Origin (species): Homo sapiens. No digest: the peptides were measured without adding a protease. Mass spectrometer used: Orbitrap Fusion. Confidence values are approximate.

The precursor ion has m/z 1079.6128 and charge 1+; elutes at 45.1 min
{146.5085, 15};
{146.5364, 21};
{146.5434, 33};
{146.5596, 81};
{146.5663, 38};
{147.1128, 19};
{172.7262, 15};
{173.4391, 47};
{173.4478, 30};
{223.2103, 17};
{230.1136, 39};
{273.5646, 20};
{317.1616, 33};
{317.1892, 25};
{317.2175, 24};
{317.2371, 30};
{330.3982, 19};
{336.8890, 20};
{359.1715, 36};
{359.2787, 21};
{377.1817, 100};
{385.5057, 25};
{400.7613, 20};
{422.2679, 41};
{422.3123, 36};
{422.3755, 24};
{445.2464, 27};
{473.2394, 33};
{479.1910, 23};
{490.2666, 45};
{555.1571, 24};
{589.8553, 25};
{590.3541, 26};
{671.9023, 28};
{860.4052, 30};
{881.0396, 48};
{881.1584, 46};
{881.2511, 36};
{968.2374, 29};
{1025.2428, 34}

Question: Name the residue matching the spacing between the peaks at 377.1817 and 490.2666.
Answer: It works out to 113.0849, which fits leucine or isoleucine (L/I) (residue mass 113.0841).

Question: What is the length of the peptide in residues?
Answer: 9 residues.

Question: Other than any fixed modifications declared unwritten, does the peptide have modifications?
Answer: No modification to report.

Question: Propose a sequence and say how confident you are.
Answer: QTFLLQTTK
Est. probability: 85%
Competing matches: TQFLLQTTK, probability 10%

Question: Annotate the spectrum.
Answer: y1 (147.1128), b2 (230.1136), b3 (377.1817), b4-NH3 (473.2394), b4 (490.2666), y5 (590.3541)

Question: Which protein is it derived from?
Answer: Metastasis-associated protein MTA2 (MTA2, O94776), residues 452 to 460.

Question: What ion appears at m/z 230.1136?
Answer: The m/z 230.1136 peak is b2, meaning the first 2 residues (QT), charge 1+.

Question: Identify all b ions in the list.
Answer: b2, b3 and b4.

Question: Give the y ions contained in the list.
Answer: y1 and y5.